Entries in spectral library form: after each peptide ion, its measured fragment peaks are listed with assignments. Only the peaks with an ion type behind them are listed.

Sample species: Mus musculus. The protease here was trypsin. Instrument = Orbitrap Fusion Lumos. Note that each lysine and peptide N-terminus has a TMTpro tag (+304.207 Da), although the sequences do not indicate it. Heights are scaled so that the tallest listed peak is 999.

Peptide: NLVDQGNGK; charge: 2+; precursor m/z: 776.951
305.214 418 cleaved tag
391.262 109 a1
419.257 871 b1
451.320 269 y1
504.346 309 a2
508.342 377 y2
532.341 730 b2
603.419 331 a3
622.384 146 y3
631.409 488 b3
679.406 474 y4
746.436 999 b4
790.437 320 y5-NH3
807.464 441 y5
874.495 298 b5
922.490 518 y6
931.514 134 b6
1021.559 216 y7
1045.558 197 b7
1102.584 80 b8
1134.642 154 y8
Confidence: 99%